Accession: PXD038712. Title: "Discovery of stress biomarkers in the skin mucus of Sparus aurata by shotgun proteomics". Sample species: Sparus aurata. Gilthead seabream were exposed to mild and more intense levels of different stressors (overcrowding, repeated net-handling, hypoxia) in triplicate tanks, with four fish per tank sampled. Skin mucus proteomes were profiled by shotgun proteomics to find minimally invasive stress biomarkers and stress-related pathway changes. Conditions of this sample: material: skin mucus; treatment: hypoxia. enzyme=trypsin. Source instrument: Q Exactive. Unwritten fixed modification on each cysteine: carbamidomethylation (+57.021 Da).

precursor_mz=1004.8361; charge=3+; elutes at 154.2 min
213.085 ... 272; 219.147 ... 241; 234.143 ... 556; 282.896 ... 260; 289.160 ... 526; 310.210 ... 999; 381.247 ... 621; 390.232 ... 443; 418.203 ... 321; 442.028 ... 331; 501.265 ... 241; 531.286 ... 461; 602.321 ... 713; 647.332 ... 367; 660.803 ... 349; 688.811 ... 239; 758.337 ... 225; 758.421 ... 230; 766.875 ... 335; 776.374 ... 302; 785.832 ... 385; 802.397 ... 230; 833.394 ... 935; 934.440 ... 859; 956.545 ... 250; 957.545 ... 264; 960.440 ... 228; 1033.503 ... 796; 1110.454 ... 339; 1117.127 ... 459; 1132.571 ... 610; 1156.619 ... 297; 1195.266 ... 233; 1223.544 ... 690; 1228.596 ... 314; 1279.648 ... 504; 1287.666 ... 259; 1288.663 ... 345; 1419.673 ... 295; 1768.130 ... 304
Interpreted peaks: 234.14: y2+ | 310.21: int VIP | 381.25: int AVIP | 390.23: y4+ | 501.27: y5-NH3+ | 647.33: y6+ | 776.37: y7+ | 833.39: y8+ | 934.44: y9+ | 1033.50: y10+ | 1132.57: y11+ | 1279.65: y12+
Proposed peptides:
#1 MSVSMTMNGAVIPVLAMFVVTGEEQGVSK (90%)
Calculated mass: 3011.4840 Da
Matched intensity: 43%
Backbone bonds with an ion: 9 of 28
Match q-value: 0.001
Stretches of unproven order: M1-M17, E24-Q25, G26-V27, S28-K29